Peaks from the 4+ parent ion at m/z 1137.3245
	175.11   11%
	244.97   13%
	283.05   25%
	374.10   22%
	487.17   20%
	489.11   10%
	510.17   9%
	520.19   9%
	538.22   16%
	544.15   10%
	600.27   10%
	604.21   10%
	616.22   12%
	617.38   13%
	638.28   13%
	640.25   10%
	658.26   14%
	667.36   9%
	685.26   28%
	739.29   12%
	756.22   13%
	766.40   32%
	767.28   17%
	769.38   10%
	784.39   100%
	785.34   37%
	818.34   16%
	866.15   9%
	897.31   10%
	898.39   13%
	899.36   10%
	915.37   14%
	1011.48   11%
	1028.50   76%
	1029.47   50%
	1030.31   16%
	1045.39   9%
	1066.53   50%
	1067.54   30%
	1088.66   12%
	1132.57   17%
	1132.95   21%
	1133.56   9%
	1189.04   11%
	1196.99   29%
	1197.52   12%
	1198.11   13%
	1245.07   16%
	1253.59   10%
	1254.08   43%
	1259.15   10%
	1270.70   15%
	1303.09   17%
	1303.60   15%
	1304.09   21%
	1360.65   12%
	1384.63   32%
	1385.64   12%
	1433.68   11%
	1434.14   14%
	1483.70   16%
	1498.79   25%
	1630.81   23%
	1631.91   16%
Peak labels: y1 +R = 175.11; y5 = 658.26; y6 +C(cam) = 818.34; y8 +PI = 1028.50; y10 +NK = 1270.70; y11 +N(deam) = 1385.64; y14^2+ +VFV = 866.15; y19^2+ = 1197.52; y20^2+ +L = 1254.08; y21^2+ +V = 1304.09; y23^2+ +FL = 1434.14; b5 = 538.22; b6 +F = 685.26; b7 +V = 784.39; b10 +PGQ = 1066.53; y5-H2O = 640.25; y10-NH3 = 1253.59; y20-H2O^2+ = 1245.07; b5-H2O = 520.19; b6-H2O = 667.36; b7-H2O = 766.40; y8-NH3 or y16^2+ = 1011.48; y22^2+ or y34^3+ = 1360.65; b7-H2O M+1 = 767.28; b7 M+1 = 785.34; y8 M+1 = 1029.47; b10 M+1 = 1067.54
Leading candidate: LHTDAFVPGQPFELQFLVLENEYQVFVN(deam)NKPIC(cam)QFAHR
Probability correct: 0.55
Competing matches: LHTDAFVPGQPFELQFLVLENEYQ(deam)VFVNNKPIC(cam)QFAHR [0.15]; LHTDAFVPGQPFELQFLVLEN(deam)EYQVFVNNKPIC(cam)QFAHR [0.10]
Neutral mass: 4545.269 Da

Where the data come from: Enzyme: trypsin. How were the ions fragmented? By HCD. The fragment scans are low resolution (about ±0.5 m/z).